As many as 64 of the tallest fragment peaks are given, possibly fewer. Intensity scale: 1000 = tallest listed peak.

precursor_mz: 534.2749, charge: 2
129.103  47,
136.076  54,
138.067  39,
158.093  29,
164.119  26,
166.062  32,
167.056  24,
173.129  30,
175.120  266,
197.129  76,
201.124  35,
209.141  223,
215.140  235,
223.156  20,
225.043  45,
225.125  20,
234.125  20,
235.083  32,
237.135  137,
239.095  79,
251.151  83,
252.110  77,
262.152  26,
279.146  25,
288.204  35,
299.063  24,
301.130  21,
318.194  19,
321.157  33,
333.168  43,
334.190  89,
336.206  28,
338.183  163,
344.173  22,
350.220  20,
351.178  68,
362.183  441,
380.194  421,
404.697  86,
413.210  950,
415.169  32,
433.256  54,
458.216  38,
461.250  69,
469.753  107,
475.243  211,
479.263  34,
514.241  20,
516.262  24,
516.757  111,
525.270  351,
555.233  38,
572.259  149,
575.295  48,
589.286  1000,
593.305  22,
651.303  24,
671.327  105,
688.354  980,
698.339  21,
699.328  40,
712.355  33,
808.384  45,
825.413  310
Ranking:
* ELHVNHYR: near certain
Modifications: none; Chemical formula: C47H70N16O13; Precursor error: +4.1 ppm; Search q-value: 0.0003; Taxon: Homo sapiens; Order taken from the database: none
Fragment assignments: 136.076: immonium Y | 158.093: y1-NH3 | 175.120: y1 | 209.141: internal HV-CO | 215.140: a2 | 223.156: internal LH-CO | 225.125: b2-H2O | 237.135: internal HV | 251.151: internal LH | 252.110: internal NH | 301.130: internal HY | 321.157: y2-NH3 | 338.183: y2 | 350.220: internal LHV | 351.178: internal HVN | 362.183: b3-H2O | 380.194: b3 | 404.697: y6-NH3(2+) | 413.210: y6(2+) | 458.216: y3-NH3 | 461.250: b4-H2O | 469.753: y7(2+) | 475.243: y3 | 479.263: b4 | 514.241: internal VNHY | 525.270: precursor-H2O(2+) | 572.259: y4-NH3 | 575.295: b5-H2O | 589.286: y4 | 593.305: b5 | 671.327: y5-NH3 | 688.354: y5 | 712.355: b6-H2O | 808.384: y6-NH3 | 825.413: y6

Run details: Organism of origin: Homo sapiens. Sample details: material: lens fiber cells; extract: urea-insoluble fraction; lens region: outer nucleus. Proteolysis: trypsin. Acquisition details: instrument Q Exactive, fragmentation HCD.